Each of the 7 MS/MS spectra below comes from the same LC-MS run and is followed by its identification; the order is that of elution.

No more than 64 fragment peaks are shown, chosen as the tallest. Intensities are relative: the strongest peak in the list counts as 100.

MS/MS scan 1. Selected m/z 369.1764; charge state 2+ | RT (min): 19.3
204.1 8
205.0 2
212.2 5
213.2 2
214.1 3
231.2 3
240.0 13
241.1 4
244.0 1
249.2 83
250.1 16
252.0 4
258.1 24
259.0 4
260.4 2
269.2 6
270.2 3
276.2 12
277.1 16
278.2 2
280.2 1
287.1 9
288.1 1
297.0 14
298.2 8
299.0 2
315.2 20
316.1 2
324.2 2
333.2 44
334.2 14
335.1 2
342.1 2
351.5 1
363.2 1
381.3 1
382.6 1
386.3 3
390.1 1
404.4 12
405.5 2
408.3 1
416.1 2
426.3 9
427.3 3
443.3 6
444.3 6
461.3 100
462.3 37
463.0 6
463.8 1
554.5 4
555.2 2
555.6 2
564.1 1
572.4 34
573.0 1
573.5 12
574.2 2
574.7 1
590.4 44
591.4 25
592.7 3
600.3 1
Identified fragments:
276.2,y2 +EK
333.2,y3 +G
404.4,y4 +A
461.3,y5 +G
231.2,y5++
590.4,y6 +E
277.1,b2 +FE
334.2,b3 +G
315.2,y3-H2O
386.3,y4-H2O
443.3,y5-H2O
249.2,a2
405.5,y4 M+1
Possible sequences:
#1 FEGAGEK: 99%

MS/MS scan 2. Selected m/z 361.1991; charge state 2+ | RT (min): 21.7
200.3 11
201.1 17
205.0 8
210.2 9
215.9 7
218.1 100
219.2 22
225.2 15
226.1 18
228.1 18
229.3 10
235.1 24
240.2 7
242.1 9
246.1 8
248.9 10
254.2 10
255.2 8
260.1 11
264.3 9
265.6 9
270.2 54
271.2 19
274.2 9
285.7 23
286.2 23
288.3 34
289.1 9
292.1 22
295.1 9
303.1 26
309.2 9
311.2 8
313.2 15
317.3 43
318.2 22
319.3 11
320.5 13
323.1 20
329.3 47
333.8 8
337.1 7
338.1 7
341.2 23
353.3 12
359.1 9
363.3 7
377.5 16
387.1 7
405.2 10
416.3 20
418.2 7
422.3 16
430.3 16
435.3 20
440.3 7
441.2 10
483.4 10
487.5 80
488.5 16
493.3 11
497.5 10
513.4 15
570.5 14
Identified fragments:
218.1,y2 +AK
317.3,y3 +V
430.3,y4 +L
215.9,y4++
487.5,y5 +G
235.1,b2 +SM[+15.9949]
292.1,b3 +G
405.2,b4 +L
274.2,b3-H2O
387.1,b4-H2O
488.5,y5 M+1
Possible sequences:
#1 SM[+15.9949]GLVAK: 90%

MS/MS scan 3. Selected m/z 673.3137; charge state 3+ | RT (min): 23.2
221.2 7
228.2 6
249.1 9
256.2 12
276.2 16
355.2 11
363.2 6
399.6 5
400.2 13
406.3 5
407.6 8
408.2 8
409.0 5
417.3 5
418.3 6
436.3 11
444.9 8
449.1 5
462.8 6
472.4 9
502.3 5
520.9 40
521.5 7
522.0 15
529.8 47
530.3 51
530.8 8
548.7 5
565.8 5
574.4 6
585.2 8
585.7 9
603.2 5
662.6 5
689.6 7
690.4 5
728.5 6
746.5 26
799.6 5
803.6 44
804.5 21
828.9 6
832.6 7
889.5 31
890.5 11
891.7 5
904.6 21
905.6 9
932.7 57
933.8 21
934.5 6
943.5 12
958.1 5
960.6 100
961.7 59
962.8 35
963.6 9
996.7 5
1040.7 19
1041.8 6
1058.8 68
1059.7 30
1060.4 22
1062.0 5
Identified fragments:
276.2,y2 +TR
689.6,y6
746.5,y7 +G
803.6,y8 +G
904.6,y9 +T
1058.8,y11 +PG
400.2,b3 +RQD
832.6,b9
889.5,b10 +G
960.6,b11 +A
943.5,y10-H2O or b11-NH3
1040.7,y11-H2O or b12-NH3
804.5,y8 M+1
890.5,b10 M+1
905.6,y9 M+1
1059.7,y11 M+1
Possible sequences:
#1 RQDGSGSGSGAPGTGGGNLETR: 90%

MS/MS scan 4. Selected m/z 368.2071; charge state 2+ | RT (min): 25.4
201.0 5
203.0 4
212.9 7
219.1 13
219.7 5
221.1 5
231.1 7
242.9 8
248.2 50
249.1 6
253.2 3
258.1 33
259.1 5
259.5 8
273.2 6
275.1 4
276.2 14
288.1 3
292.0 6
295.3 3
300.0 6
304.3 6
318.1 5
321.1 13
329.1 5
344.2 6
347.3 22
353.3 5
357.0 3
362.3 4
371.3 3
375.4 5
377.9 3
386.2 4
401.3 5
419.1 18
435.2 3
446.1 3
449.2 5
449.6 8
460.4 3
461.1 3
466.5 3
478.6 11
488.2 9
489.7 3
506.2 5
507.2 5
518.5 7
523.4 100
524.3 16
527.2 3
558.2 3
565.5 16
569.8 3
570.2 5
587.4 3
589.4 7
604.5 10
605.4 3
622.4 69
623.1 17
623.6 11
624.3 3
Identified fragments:
248.2,y2 +TK
347.3,y3 +V
565.5,y5 +SM
622.4,y6 +G
258.1,b3 +LGS
488.2,b5 +MV
589.4,b6 +T
Possible sequences:
#1 LGSMVTK: 99%

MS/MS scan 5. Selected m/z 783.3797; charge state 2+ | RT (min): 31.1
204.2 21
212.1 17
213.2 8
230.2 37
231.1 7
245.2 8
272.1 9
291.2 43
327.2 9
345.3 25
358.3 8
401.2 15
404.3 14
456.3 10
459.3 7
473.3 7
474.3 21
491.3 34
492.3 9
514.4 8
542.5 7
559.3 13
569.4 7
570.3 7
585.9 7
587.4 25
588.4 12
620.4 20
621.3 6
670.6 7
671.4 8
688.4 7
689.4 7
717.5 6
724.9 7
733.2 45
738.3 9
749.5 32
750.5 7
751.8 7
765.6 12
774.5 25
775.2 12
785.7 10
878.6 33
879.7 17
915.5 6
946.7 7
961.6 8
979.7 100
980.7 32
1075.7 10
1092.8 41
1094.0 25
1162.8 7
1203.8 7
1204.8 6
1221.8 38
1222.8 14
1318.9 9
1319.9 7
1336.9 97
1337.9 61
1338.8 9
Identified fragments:
204.2,y2 +GK
291.2,y3 +S
404.3,y4 +L
491.3,y5 +S
620.4,y6 +E
749.5,y7 +E
878.6,y8 +E
979.7,y9 +T
1092.8,y10 +L
1221.8,y11 +E
1336.9,y12 +D
733.2,y13++ +K
230.2,b2 +TK
345.3,b3 +D
474.3,b4 +E
587.4,b5 +L
688.4,b6 +T
946.7,b8 +EE
1075.7,b9 +E
1162.8,b10 +S
473.3,y5-H2O
961.6,y9-H2O
1203.8,y11-H2O
212.1,b2-H2O
327.2,b3-H2O
456.3,b4-H2O
569.4,b5-H2O
670.6,b6-H2O
671.4,b6-NH3
559.3,a5
774.5,precursor-H2O++
492.3,y5 M+1
588.4,b5 M+1
621.3,y6 M+1
750.5,y7 M+1
879.7,y8 M+1
980.7,y9 M+1
1222.8,y11 M+1
1337.9,y12 M+1
Possible sequences:
#1 TKDELTEEESLSGK: 99%

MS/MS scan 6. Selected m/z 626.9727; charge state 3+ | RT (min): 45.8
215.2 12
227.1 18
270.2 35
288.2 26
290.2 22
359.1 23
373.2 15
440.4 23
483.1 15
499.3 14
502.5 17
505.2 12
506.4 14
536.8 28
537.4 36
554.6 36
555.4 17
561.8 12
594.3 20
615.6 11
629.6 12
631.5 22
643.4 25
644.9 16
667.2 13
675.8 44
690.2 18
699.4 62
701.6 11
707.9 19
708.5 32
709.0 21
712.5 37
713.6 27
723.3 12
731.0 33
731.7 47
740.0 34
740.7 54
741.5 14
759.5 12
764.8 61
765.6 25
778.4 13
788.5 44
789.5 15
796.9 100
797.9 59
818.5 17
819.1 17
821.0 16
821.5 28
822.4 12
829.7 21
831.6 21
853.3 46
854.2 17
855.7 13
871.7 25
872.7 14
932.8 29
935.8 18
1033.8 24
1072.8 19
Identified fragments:
440.4,y4
554.6,y6 +GG
701.6,y7 +F
788.5,y8 +S
536.8,y10++ +HM[+15.9949]
675.8,y12++ +YN
740.0,y13++ +E
796.9,y14++ +L
853.3,y15++ +L
288.2,b3 +SSL
270.2,b3-H2O
555.4,y6 M+1
789.5,y8 M+1
Possible sequences:
#1 SSLLEYNHM[+15.9949]SFGGPPVK: 99%

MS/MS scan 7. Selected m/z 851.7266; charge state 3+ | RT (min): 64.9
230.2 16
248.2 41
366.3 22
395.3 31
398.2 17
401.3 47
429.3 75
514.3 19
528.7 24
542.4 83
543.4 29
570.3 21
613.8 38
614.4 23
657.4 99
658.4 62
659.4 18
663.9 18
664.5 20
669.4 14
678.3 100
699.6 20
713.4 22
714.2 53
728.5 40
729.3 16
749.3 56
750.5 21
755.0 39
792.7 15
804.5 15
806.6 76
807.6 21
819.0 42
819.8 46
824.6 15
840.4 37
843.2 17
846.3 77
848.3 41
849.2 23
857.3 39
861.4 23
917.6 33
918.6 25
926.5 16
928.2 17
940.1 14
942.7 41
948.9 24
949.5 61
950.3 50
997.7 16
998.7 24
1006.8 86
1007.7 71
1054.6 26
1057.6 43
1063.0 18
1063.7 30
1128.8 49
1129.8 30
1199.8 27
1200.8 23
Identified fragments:
248.2,y2 +TK
395.3,y3 +F
728.5,y6 +ADF
942.7,y8 +TL
1057.6,y9 +D
1128.8,y10 +A
1199.8,y11 +A
664.5,y12++ +Q
819.0,y15++ +HGD
1063.0,y19++
755.0,y20+++ +H
429.3,b4
917.6,b8
1054.6,b9 +H
613.8,b11++ +GD
678.3,b12++ +Q
749.3,b14++ +AA
806.6,b15++ +D
857.3,b16++ +T
230.2,y2-H2O
542.4,y4 or b5
657.4,y5 or b6
940.1,b18-H2O++ or y17-H2O++
948.9,y17++ or b18++
997.7,b19-H2O++ or y18-H2O++
1006.8,y18++ or b19++
729.3,y6 M+1
1129.8,y10 M+1
1200.8,y11 M+1
Possible sequences:
#1 SGFHIDPYHGDQAADTLADFFTK: 99%

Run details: organism=Arabidopsis thaliana. Experimental condition: genotype: DCS4 overexpression (Flag tag); treatment: immunoprecipitation bait DCS4 (Flag tag). Proteins were cut into peptides with trypsin. Acquired on Orbitrap Fusion with HCD. Fragment tolerance: 0.5 m/z.